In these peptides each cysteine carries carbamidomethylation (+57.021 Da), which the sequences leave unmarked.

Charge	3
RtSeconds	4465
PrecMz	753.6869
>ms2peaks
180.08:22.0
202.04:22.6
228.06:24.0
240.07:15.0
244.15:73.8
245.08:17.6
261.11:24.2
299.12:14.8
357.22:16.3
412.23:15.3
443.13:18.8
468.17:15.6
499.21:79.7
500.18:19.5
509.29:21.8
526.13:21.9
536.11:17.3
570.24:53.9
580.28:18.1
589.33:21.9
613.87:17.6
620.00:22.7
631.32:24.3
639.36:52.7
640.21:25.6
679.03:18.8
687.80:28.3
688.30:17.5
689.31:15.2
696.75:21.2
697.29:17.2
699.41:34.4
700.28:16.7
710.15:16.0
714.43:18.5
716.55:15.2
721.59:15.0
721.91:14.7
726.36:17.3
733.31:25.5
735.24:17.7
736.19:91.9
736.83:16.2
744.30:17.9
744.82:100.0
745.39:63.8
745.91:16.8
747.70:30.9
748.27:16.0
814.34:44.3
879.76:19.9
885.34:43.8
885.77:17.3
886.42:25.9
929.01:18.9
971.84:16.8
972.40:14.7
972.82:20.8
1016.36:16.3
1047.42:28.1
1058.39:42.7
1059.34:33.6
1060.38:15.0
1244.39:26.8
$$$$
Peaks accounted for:
244.15 → y2 +PK
499.21 → y5 +PGT
570.24 → y6 +A
699.41 → y7 +E
814.34 → y8 +D
1058.39 → y10 +DE
1244.39 → y12 +GE
1016.36 → y19++
228.06 → b2 +KV
299.12 → b3 +A
526.13 → b5 +QV
639.36 → b6 +L
726.36 → b7 +S
613.87 → y12-H2O++
509.29 → b5-NH3
714.43 → b13-H2O++
747.70 → precursor-H2O+++
500.18 → y5 13C
640.21 → b6 13C
700.28 → y7 13C
1059.34 → y10 13C
Peptide: KVAQVLSCEGEDEDEAPGTPK, probability 99%
Modified residues: only the fixed ones
Matched intensity: 40%
Bond coverage: 12 of 20
Protein: DNA ligase 1 (Lig1, P37913)
Taxon: Mus musculus
Precursor neutral mass: 2258.039 Da
Order not fixed by the main ion series: K1-V2, Q4-V5, C8-E9, G10-E11, D12-E13, P17-T19, P20-K21

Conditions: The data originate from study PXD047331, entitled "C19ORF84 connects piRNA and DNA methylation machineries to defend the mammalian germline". Sample: Mus musculus. Digestion: trypsin. The instrument was Orbitrap Fusion Lumos, and the fragmentation method was HCD. Fragment m/z values are accurate only to about 0.5.